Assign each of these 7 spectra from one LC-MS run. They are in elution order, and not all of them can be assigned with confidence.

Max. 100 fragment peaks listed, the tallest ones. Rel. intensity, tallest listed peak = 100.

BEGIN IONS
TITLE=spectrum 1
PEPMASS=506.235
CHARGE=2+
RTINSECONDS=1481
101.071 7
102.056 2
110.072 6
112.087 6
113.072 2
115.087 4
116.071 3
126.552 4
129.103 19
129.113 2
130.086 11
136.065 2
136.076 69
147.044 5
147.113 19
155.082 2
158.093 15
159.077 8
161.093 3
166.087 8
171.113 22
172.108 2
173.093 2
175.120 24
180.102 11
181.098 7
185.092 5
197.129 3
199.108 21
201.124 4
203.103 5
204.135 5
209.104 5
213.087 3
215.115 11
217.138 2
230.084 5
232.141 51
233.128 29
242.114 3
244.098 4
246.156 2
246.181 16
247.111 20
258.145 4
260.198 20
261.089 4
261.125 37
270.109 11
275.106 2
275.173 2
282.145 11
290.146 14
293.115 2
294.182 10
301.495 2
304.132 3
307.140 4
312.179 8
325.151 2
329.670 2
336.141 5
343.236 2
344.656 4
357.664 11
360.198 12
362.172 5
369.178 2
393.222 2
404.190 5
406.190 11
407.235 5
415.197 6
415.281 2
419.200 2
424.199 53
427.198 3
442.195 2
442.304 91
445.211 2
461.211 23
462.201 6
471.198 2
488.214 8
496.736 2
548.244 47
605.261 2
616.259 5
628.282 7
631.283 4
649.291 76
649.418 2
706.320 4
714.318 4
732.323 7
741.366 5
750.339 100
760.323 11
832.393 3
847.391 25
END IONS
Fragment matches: y(1) +R (175.120) | y(2) +G (232.141) | y(4) +GD (404.190) | y(5) +G (461.211) | y(6) +S (548.244) | y(7) +T (649.291) | y(7)^2 (325.151) | y(8) +T (750.339) | y(9) +P (847.391) | y(9)^2 (424.199) | b(2) +YP (261.125) | b(3) +T (362.172) | y(1)-NH3 (158.093) | y(2)-NH3 (215.115) | y(7)-H2O (631.283) | y(8)-H2O (732.323) | y(9)-H2O^2 (415.197) | b(4)-H2O (445.211) | a(2) (233.128) | internal PT-CO (171.113) | internal PT-H2O (181.098) | internal TT-H2O (185.092) | internal PT (199.108) | internal TT (203.103) | immonium R-NH3 (112.087) | immonium R (129.113) | immonium Y (136.076)
Match: YPTTSGGDGR selected as M+1, probability 0.99
Formula: C41H63N13O17
Species: Gallus gallus
Stretches of unproven order: G7-D8

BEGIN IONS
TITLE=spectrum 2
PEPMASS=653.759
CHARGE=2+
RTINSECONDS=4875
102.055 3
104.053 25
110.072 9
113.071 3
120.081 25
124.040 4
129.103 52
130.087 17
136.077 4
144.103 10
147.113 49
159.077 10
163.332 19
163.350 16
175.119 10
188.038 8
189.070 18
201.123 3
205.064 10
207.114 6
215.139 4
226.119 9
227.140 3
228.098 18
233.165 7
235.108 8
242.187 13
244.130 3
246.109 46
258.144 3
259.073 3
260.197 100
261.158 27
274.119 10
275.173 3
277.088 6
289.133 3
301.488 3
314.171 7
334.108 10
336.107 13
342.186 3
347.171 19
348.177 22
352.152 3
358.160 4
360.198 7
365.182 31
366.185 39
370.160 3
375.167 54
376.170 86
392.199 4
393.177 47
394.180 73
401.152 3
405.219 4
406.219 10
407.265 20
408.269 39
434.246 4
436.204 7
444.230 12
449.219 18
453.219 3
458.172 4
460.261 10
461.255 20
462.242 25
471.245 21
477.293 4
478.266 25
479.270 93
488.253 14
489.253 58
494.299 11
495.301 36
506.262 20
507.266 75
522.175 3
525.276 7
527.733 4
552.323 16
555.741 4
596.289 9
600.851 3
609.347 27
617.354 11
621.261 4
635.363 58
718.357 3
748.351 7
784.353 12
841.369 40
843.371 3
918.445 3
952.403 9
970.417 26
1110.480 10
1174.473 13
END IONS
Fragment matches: y(1) +K (147.113) | y(2) +N (261.158) | y(3) +M (392.199) | y(4) +G (449.219) | y(5) +F (596.289) | y(7) +MG (784.353) | y(8) +G (841.369) | y(9) +E (970.417) | y(11) +GM[+15.9949] (1174.473) | b(2) +MG (189.070) | b(3) +M[+15.9949] (336.107) | b(5) +EG (522.175) | y(1)-H2O (129.103) | y(1)-NH3 (130.087) | y(2)-NH3 (244.130) | y(3)-NH3 (375.167) | y(9)-H2O (952.403) | y(11)-CH4SO (1110.480) | b(4)-CH4SO (401.152) | b(5)-CH4SO (458.172) | parent-CH4SO^2 (621.261) | internal GM[+15.9949]E (334.108) | immonium E (102.055) | immonium M (104.053) | immonium F (120.081)
Match: MGM[+15.9949]EGMGFGMNK selected as M+1, probability 0.98
Formula: C52H84N14O17S4
Species: Gallus gallus
Stretches of unproven order: M6-G7

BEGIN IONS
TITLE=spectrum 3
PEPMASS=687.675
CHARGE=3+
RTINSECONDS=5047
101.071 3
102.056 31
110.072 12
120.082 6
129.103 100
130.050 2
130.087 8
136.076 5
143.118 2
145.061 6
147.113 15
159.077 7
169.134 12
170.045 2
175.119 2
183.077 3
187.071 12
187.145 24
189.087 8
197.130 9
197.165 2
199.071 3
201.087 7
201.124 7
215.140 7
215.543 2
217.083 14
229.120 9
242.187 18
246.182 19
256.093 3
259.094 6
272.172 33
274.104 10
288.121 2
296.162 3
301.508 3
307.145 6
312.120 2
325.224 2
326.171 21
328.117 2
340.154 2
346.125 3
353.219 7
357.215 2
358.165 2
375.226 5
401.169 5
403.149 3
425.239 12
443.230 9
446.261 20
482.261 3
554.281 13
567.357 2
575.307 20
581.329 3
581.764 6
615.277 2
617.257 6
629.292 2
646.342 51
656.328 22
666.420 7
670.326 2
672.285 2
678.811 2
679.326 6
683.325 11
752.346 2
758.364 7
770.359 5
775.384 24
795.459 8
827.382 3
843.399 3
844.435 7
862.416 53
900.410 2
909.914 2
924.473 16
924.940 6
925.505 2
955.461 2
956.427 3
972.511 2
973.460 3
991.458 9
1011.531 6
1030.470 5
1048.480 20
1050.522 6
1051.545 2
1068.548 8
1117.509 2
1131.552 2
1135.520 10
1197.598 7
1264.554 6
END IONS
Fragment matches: y(1) +K (147.113) | y(2) +V (246.182) | y(3) +E (375.226) | y(4) +A (446.261) | y(5) +E (575.307) | y(6) +A (646.342) | y(7) +E (775.384) | y(8) +S (862.416) | y(9) +E (991.458) | y(10) +G (1048.480) | y(11) +S (1135.520) | y(12) +E (1264.554) | y(18)^2 (973.460) | b(2) +IK (242.187) | b(5) +PVE (567.357) | b(6) +V (666.420) | b(7) +E (795.459) | b(9) +ES (1011.531) | b(10) +G (1068.548) | b(11) +E (1197.598) | y(1)-H2O (129.103) | y(1)-NH3 (130.087) | y(3)-H2O (357.215) | y(7)-NH3 (758.364) | y(10)-H2O (1030.470) | y(11)-H2O (1117.509) | y(17)-H2O^2 (900.410) | b(10)-NH3 (1051.545) | internal ESG-H2O (256.093) | internal ESG (274.104) | internal SEA (288.121) | internal KPV (325.224) | internal PVE (326.171) | internal EES (346.125) | internal EAEA (401.169) | internal EESG (403.149) | internal PVEV (425.239) | internal PVEVE (554.281) | internal PVEVEE (683.325) | immonium E (102.056)
Match: IKPVEVEESGESEAEAEVK selected as M+2, probability 0.99
Formula: C87H143N21O36
Species: Gallus gallus
Stretches of unproven order: P3-E5

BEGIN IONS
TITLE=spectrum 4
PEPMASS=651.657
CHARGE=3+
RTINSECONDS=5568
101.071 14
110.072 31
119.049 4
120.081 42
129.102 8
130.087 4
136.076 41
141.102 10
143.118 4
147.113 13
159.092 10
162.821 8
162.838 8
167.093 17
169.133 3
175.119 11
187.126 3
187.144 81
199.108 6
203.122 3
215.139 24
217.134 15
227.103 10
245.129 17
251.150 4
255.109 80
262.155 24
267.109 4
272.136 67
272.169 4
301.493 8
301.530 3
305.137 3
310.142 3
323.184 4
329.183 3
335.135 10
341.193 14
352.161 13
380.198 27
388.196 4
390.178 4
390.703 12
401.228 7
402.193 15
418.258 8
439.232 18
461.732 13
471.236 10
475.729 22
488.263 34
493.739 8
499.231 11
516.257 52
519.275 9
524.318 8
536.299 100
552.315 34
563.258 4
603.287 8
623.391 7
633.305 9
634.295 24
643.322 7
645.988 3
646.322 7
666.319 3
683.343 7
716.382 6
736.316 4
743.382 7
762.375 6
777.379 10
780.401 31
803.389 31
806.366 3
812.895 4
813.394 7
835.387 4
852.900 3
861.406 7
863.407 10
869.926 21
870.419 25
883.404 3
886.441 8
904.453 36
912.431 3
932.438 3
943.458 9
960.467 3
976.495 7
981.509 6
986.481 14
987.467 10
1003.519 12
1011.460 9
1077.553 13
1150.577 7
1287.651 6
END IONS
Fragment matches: y(1) +K (147.113) | y(2) +H[+57.0215] (341.193) | y(3) +F (488.263) | y(4) +D (603.287) | y(5) +L (716.382) | y(7) +TS (904.453) | y(8) +V (1003.519) | y(10) +HF (1287.651) | y(12)^2 +HE (777.379) | y(13)^2 +A (812.895) | y(14)^2 +N (869.926) | b(2) +TL (215.139) | b(3) +N (329.183) | b(6) +AHE (666.319) | b(7) +H (803.389) | b(7)^2 (402.193) | b(8)^2 +F (475.729) | b(10) +VT (1150.577) | y(1)-H2O (129.102) | y(1)-NH3 (130.087) | y(2)-H2O (323.184) | y(3)-NH3 (471.236) | y(7)-H2O (886.441) | y(8)-NH3 (986.481) | y(14)-NH3^2 (861.406) | b(5)-H2O (519.275) | b(8)-H2O (932.438) | b(9)-H2O^2 (516.257) | a(2) (187.144) | parent-NH3^3 (645.988) | immonium H (110.072) | immonium F (120.081) | parent-NH3^3 13C (646.322) | y(13)^2 13C (813.394)
Match: TLNAHEHFVTSLDFH[+57.0215]K, probability 0.75; other, probability 0.25

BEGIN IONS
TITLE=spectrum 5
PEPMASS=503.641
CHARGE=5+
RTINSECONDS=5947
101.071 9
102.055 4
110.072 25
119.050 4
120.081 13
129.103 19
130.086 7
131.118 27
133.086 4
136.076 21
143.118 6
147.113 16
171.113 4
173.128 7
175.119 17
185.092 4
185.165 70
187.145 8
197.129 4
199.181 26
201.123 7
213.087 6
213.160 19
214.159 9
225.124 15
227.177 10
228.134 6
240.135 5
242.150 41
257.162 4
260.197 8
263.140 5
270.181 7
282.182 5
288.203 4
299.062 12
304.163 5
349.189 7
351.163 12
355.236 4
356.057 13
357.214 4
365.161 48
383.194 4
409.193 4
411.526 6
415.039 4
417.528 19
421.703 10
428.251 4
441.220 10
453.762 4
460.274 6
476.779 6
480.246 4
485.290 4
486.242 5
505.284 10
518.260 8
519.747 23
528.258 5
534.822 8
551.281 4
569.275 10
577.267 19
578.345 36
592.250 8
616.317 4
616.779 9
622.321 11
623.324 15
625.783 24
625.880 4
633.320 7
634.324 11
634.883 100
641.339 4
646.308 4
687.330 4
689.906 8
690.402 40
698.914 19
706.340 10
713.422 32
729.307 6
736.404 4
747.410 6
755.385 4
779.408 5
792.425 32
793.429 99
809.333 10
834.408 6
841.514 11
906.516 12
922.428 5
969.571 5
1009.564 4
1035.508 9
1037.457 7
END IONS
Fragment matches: y(1) +R (175.119) | y(2) +E (304.163) | y(3) +H (441.220) | y(4) +Q (569.275) | y(5) +H (706.340) | y(6) +Q (834.408) | y(8)^2 +GF (519.747) | y(9)^2 +D (577.267) | y(10)^2 +P (625.783) | y(10)^3 (417.528) | b(2) +LL (227.177) | b(5) +YC[+57.0215]H (687.330) | b(9) (1035.508) | b(9)^2 (518.260) | y(6)-NH3^2 (409.193) | y(10)-H2O^2 (616.779) | a(2) (199.181) | internal PPPG (349.189) | internal PGID (383.194) | internal PPGID (480.246) | immonium Q (101.071) | immonium E (102.055) | immonium H (110.072) | immonium F (120.081) | immonium Y (136.076)
Match: LLYC[+57.0215]HPPPGIDPDGFQHQHER selected as M+1, probability 0.99
Formula: C112H161N33O32S
Species: Gallus gallus
Stretches of unproven order: Y3-H5, P6-G9, I10-D11, G14-F15

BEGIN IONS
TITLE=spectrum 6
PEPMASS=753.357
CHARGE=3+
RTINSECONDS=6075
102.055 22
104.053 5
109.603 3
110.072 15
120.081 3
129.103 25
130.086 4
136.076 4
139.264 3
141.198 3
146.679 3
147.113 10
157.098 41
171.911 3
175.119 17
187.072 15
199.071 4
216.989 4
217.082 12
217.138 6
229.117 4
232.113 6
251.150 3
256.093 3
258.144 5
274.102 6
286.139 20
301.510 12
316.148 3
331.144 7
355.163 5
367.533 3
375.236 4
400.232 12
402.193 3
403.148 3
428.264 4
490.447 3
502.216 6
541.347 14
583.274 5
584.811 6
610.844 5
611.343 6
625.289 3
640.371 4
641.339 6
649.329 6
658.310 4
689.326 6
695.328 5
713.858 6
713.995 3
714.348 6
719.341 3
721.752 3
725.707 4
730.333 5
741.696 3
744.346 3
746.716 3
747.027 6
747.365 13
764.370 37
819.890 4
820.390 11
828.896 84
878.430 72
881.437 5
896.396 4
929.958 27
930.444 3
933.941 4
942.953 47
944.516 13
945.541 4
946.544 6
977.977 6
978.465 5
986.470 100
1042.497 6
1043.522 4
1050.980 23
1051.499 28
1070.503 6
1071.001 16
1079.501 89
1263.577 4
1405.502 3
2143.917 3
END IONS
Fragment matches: y(1) +R (175.119) | y(3) +SI (375.236) | y(5) +HE (641.339) | y(9)^2 (584.811) | y(10)^2 +E (649.329) | y(11)^2 +E (713.858) | y(12)^2 +T (764.370) | y(13)^2 +E (828.896) | y(14)^2 +V (878.430) | y(15)^2 +E (942.953) | y(16)^2 +S (986.470) | y(18)^2 +GE (1079.501) | b(2) +VG (157.098) | b(3) +E (286.139) | b(5) +SE (502.216) | b(7) +VE (730.333) | b(13)^2 (744.346) | y(13)-H2O^2 (819.890) | y(13)-NH3^2 (820.390) | y(15)-H2O^2 (933.941) | y(18)-H2O^2 (1070.503) | b(4)-H2O (355.163) | b(6)-H2O (583.274) | a(2) (129.103) | a(3) (258.144) | parent-H2O^3 (747.027) | internal GE (187.072) | internal ES-H2O (199.071) | internal ES (217.082) | internal EV (229.117) | internal GES-H2O (256.093) | internal GES (274.102) | internal SEV (316.148) | internal GESE (403.148) | immonium E (102.055) | immonium H (110.072) | parent-H2O^3 13C (747.365) | y(18)-H2O^2 13C (1071.001)
Match: VGESEVETEEERIEHESIR selected as M+1, probability 0.99
Formula: C92H149N27O39
Species: Gallus gallus
Stretches of unproven order: E11-I13, H15-E16, S17-I18

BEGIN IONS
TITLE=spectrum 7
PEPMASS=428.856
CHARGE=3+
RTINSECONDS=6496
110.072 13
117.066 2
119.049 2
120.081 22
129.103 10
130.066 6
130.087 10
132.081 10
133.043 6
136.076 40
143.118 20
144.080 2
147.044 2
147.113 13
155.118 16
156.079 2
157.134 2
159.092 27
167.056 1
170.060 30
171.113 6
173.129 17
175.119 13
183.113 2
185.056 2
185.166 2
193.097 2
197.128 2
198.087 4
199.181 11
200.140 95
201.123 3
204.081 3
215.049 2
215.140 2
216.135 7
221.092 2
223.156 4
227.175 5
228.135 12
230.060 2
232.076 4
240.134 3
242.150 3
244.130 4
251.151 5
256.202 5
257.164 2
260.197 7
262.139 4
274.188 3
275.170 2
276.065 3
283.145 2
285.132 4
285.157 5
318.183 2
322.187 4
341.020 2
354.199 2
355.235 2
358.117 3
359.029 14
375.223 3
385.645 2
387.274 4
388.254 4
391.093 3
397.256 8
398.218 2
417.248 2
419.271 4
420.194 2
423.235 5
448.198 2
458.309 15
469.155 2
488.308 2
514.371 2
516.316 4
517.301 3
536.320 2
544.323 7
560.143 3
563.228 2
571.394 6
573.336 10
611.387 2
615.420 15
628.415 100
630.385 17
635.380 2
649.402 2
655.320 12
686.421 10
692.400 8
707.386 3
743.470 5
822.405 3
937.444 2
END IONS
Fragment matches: y(1) +K (147.113) | y(2) +I (260.197) | y(3) +H (397.256) | y(4) +F (544.323) | y(5) +Y (707.386) | y(5)^2 (354.199) | y(6) +D (822.405) | y(7) +D (937.444) | y(1)-H2O (129.103) | y(1)-NH3 (130.087) | immonium H (110.072) | immonium F (120.081) | immonium C(cam) (133.043) | immonium Y (136.076) | immonium W (159.092)
Match: WC[+57.0215]DDYFHIK selected as M+1, probability 0.98
Formula: C60H78N14O16S
Stretches of unproven order: W1-C2

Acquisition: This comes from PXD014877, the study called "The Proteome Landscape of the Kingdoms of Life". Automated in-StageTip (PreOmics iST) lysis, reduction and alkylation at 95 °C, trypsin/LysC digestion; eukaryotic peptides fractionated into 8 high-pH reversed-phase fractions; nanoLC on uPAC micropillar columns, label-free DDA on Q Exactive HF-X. The sample: organism: Gallus gallus; fraction: high-pH fraction 7. Protease: trypsin. These are HCD spectra.